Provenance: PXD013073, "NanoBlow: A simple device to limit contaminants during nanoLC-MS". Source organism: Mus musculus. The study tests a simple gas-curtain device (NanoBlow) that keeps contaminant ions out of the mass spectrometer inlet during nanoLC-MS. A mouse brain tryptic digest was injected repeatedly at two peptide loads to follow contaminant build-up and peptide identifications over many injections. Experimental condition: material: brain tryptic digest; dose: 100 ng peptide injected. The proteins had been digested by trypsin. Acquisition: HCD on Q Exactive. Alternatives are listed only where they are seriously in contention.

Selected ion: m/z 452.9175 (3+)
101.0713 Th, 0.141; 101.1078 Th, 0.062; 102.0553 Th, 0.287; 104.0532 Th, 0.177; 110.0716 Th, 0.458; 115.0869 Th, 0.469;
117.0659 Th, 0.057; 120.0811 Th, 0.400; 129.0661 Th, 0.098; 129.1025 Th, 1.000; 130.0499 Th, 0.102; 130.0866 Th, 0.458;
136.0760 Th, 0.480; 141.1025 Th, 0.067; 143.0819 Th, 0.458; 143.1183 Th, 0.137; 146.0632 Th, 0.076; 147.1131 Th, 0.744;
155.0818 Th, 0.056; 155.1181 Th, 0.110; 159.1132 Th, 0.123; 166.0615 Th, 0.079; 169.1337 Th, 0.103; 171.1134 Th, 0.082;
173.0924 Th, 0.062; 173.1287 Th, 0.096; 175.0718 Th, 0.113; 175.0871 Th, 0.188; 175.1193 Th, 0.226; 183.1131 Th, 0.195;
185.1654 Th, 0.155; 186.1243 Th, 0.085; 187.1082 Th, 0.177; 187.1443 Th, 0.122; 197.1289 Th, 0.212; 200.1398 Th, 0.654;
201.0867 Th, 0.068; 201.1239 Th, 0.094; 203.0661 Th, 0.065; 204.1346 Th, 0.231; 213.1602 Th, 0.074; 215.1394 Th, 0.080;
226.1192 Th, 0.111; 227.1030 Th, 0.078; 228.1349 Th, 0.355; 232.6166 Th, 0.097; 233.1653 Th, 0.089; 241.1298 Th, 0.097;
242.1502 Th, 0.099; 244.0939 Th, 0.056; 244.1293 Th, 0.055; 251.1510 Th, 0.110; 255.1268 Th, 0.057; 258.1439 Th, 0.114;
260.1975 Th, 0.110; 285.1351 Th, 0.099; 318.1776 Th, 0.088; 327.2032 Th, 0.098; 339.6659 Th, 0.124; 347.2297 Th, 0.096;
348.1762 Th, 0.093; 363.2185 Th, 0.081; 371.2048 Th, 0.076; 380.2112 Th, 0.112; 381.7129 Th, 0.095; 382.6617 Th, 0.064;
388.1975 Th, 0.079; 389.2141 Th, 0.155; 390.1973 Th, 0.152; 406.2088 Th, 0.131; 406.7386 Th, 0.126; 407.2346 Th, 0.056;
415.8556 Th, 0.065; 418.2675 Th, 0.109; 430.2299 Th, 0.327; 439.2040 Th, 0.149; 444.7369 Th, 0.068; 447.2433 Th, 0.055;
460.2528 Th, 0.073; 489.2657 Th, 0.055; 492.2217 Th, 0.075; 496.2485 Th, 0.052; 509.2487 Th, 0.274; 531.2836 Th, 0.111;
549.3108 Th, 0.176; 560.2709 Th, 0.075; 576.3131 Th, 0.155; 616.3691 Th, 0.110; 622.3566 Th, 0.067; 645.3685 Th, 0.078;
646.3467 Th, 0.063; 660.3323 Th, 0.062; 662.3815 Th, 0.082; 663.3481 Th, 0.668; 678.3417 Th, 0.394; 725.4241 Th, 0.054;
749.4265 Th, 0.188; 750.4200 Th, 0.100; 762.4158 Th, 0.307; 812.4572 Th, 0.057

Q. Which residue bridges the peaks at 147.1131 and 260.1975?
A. Taking the difference yields 113.0844, in agreement with leucine or isoleucine (L/I), residue mass 113.0841.

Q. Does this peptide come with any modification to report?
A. No, none.

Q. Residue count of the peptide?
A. It contains 12 residues.

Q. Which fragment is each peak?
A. 147.11 [y1], 260.20 [y2], 347.23 [y3], 418.27 [y4], 549.31 [y5], 749.43 [y7], 244.13 [b2], 509.25 [b4], 255.13 [b4++], 348.18 [b6++], 129.10 [y1-H2O], 130.09 [y1-NH3], 201.12 [y4-NH3++], 645.37 [y6-NH3], 226.12 [b2-H2O], 227.10 [b2-NH3], 492.22 [b4-NH3], 339.67 [b6-NH3++], 101.11 [a1], 447.24 [precursor-NH3+++], 101.07 [Q immonium], 104.05 [M immonium], 110.07 [H immonium]

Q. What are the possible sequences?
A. KDQHVSIMASLK, 99%

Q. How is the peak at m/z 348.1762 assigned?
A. m/z 348.1762 is due to b6++, that is, the first 6 residues (KDQHVS), charge 2+.

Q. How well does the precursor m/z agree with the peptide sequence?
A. +5.6 ppm, based on a calculated m/z of 452.9150.

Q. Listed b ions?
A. b2, b4 and b6.